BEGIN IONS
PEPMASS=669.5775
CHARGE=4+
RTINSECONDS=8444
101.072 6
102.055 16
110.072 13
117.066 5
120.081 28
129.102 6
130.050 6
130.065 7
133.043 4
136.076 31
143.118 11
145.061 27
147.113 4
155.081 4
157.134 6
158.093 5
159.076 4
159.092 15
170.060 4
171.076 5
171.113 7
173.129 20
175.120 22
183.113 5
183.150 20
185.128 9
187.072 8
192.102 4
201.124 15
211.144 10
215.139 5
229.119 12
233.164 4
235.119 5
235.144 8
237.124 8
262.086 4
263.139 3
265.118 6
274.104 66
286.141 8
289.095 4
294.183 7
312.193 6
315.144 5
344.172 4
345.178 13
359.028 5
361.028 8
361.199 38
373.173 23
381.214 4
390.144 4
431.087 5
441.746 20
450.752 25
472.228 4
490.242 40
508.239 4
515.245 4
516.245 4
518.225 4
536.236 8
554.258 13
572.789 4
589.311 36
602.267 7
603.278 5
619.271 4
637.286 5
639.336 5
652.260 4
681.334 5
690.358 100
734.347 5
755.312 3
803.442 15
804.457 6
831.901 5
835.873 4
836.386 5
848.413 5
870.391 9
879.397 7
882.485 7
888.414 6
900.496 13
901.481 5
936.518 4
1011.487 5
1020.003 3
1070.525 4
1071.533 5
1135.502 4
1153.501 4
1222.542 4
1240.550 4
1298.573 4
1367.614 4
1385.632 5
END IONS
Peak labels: 175.120 [y1 +R] | 361.199 [y2 +W] | 490.242 [y3 +E] | 589.311 [y4 +V] | 690.358 [y5 +T] | 803.442 [y6 +L] | 900.496 [y7 +P] | 450.752 [y7 2+] | 1020.003 [y17 2+] | 1070.525 [y18 2+ +T] | 145.061 [b2 +SG] | 274.104 [b3 +E] | 373.173 [b4 +V] | 536.236 [b5 +Y] | 637.286 [b6 +T] | 158.093 [y1-NH3] | 344.172 [y2-NH3] | 472.228 [y3-H2O] | 882.485 [y7-H2O] | 441.746 [y7-H2O 2+] | 1011.487 [y17-NH3 2+] | 518.225 [b5-H2O] | 619.271 [b6-H2O] | 835.873 [b15-H2O 2+] | 879.397 [b16-H2O 2+] | 117.066 [a2] | 345.178 [a4] | 508.239 [a5] | 159.076 [internal GE-CO] | 173.129 [internal SL-CO] | 183.113 [internal SL-H2O] | 183.150 [internal PL-CO] | 187.072 [internal GE] | 201.124 [internal SL] | 211.144 [internal PL] | 215.139 [internal LT] | 229.119 [internal EV] | 235.119 [internal HP] | 235.144 [internal VY-CO] | 237.124 [internal YT-CO] | 262.086 [internal TC(cam)] | 263.139 [internal VY] | 265.118 [internal YT] | 286.141 [internal GEV] | 289.095 [internal C(cam)Q] | 294.183 [internal PLT-H2O] | 312.193 [internal PLT] | 390.144 [internal TC(cam)Q] | 516.245 [internal TVEW] | 101.072 [Imm-Q] | 102.055 [Imm-E] | 110.072 [Imm-H] | 133.043 [Imm-C(cam)] | 136.076 [Imm-Y] | 159.092 [Imm-W]
Proposed peptides:
1. SGEVYTC(cam)QVEHPSLTSPLTVEWR [99%]
Modifications: carbamidomethylation on C7 | Elemental formula: C117H179N31O39S | Calculated mass: 2674.2697 Da | Mass error: +4.2 ppm | Matched intensity: 74% | Bond coverage: 12 of 22 | Observed mass: 2674.281 Da

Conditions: The specimen is from Homo sapiens. Tandem mass spectra were obtained by HCD.